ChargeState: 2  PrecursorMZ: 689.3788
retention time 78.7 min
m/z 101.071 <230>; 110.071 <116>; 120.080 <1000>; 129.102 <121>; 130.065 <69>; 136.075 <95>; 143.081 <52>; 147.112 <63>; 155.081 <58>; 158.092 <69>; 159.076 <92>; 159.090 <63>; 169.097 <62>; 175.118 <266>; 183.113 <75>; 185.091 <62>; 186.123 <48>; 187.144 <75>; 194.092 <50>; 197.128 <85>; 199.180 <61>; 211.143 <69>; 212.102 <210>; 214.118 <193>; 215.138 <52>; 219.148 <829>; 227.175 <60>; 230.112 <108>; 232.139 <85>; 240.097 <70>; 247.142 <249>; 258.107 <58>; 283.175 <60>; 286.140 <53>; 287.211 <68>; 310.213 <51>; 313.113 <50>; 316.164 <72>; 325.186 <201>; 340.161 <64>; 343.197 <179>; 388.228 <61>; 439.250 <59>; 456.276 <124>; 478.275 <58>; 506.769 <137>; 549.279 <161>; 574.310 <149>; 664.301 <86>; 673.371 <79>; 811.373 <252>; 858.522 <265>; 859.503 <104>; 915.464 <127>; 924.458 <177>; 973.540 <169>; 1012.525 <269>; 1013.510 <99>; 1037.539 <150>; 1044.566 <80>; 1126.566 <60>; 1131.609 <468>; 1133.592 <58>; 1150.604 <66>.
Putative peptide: FVSADGLPIFVGR, 99%
PTMs: none
Elemental formula: C65H100N16O17
Calculated monoisotopic mass: 1376.7452 Da
Share of listed intensity explained: 42%
Bonds covered: 6 of 12
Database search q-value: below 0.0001
Protein: NFACT RNA-binding domain-containing protein (NITMOv2_3667, A0A0K2GGU2)
Location: 354-366
Observed mass: 1376.743 Da
Peaks accounted for:
  120.08 imm. F
  158.09 y1-NH3+
  159.08 internal SA
  175.12 y1+
  211.14 internal LP
  219.15 a2+
  232.14 y2+
  247.14 b2+
  286.14 internal DGL
  316.16 b3-H2O+
  478.28 y4+
  858.52 y8+
  973.54 y9+
  1131.61 y11+

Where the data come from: The sample was obtained from Nitrospira moscoviensis. Experimental condition: run type: fraction series; strain: M-1; genome: NZ_CP011801.1; material: cells; medium: NOB mineral salts medium with nitrite; setting: membrane bioreactor, steady state; extract: soluble protein fraction, high pH reversed-phase fractionated; fraction: high pH fraction 8. Proteins were digested with trypsin. Instrument: Q Exactive.